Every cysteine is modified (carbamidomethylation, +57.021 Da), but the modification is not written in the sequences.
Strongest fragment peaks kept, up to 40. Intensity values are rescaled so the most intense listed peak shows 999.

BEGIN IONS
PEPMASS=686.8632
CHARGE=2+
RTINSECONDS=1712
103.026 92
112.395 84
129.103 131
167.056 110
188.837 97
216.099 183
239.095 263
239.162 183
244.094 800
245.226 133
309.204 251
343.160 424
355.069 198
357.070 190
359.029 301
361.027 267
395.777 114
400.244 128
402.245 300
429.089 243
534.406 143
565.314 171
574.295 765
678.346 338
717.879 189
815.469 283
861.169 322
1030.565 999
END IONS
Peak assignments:
402.245 y3 +NLR
574.295 y5 +GD
815.469 y7 +KI
1030.565 y9 +SQ
565.314 y10++ +V
244.094 b2 +NE
343.160 b3 +V
216.099 a2
678.346 precursor-NH3++
Peptide: NEVSQKIGDNLR
Confidence: 0.90
PTMs: none
Chemical formula: C56H97N19O21
Calculated mass: 1371.7106 Da
Matched intensity: 55%
Backbone bonds with an ion: 5 of 11
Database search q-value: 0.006
Measured neutral mass: 1371.712 Da
Residues whose order the peaks leave open: N1-E2, S4-Q5, K6-I7, G8-D9, N10-R12

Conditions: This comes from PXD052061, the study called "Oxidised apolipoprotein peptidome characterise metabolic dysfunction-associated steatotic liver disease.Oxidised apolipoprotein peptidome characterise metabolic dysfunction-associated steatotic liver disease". Origin (species): Homo sapiens. Sample details: material: serum. Note that the peptides were measured with no protease digestion. The spectra were recorded on Q Exactive.